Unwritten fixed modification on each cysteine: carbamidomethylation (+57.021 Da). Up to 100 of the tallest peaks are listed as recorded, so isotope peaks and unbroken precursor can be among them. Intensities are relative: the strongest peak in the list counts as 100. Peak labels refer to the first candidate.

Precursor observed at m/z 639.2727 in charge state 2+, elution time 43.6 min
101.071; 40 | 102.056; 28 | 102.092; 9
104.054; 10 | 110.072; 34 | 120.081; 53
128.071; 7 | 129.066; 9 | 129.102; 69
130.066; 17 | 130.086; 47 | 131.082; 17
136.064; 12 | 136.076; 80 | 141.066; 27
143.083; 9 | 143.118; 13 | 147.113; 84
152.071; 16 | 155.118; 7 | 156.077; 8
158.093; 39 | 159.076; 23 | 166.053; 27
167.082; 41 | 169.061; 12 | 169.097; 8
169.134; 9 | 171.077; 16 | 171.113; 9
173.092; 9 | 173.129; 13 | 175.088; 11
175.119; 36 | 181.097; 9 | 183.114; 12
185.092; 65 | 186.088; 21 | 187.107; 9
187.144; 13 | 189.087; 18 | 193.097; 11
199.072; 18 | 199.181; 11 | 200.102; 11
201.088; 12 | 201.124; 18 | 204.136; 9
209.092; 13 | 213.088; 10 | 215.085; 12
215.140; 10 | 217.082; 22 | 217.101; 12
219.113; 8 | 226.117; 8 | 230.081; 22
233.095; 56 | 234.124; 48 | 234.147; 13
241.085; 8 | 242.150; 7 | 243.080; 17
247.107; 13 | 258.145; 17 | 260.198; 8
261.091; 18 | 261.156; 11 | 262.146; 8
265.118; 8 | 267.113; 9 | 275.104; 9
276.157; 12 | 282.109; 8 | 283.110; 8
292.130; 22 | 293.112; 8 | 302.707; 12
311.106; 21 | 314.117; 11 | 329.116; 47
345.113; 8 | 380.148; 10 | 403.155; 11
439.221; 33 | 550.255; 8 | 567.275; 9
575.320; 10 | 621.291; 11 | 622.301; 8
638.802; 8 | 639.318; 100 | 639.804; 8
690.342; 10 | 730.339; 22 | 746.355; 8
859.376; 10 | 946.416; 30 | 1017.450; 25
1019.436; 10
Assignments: y1 147.113; imm Y 136.076; y1-H2O 129.102; a2 233.095; y1-NH3 130.086; imm Q 101.071; y3 439.221; y7 946.416; a1 102.056; y8 1017.450; y5 730.339; b2 261.091; b2-H2O 243.080; y2-H2O 258.145; y2 276.157; b3-H2O 314.117; imm M 104.054; y6 859.376; int(SEY) 380.148; y4 567.275; y4-NH3 550.255
Peptide call: EMASEYQYEK - 99%
Calculated mass: 1276.5282 Da; Error: +2.1 ppm; Bond coverage: 8 of 9; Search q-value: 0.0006; Precursor neutral mass: 1276.531 Da

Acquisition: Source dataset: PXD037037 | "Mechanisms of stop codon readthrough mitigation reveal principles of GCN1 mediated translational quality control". The study covers Caenorhabditis elegans and Homo sapiens. Digestion was done with trypsin. Instrument: Q Exactive HF; fragmentation: HCD.